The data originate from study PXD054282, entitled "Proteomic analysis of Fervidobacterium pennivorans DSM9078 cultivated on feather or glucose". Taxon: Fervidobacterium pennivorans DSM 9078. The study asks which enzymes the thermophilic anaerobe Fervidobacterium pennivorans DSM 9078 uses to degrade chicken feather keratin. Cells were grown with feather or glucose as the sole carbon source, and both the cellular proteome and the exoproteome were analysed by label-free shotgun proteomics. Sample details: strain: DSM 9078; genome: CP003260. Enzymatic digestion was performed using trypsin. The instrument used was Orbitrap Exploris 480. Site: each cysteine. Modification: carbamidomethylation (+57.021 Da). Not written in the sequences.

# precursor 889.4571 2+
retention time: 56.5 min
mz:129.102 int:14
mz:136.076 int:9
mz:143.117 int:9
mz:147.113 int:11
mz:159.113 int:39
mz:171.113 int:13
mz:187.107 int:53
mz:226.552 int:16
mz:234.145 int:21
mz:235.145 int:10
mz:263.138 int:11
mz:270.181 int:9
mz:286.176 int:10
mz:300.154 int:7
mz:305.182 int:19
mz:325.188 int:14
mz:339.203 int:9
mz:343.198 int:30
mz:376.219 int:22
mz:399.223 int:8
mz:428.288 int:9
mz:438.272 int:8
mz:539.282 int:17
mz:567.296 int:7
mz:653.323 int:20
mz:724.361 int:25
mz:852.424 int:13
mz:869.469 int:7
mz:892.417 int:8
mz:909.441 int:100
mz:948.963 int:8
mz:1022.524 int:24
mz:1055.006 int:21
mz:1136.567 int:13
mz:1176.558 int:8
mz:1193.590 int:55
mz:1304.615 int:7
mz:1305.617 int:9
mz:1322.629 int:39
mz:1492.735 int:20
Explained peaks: 129.102 -> y1-H2O, 136.076 -> immonium Y, 143.117 -> int(GL-CO), 147.113 -> y1, 159.113 -> a2, 171.113 -> int(GL), 187.107 -> b2, 234.145 -> y2, 270.181 -> int(VGL), 286.176 -> b3, 300.154 -> int(GLE), 305.182 -> y3, 325.188 -> b4-H2O, 343.198 -> b4, 376.219 -> y4, 399.223 -> int(VGLE), 438.272 -> b5-H2O, 539.282 -> y5, 653.323 -> y6, 724.361 -> y7, 852.424 -> y8, 869.469 -> b9, 892.417 -> y9-NH3, 909.441 -> y9, 1022.524 -> y10, 1136.567 -> y11, 1176.558 -> y12-NH3, 1193.590 -> y12, 1304.615 -> y13-H2O, 1305.617 -> y13-NH3, 1322.629 -> y13, 1492.735 -> y15
Best candidate: SVVGLEGNIGQANYAASK
Certainty: 99%
Next best: none close
Mods: none; Calculated monoisotopic mass: 1776.9006 Da; Mass error: -0.6 ppm; Bonds covered: 16 of 17; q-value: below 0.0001; Neutral mass: 1776.900 Da; Order not fixed by the main ion series: S1-V2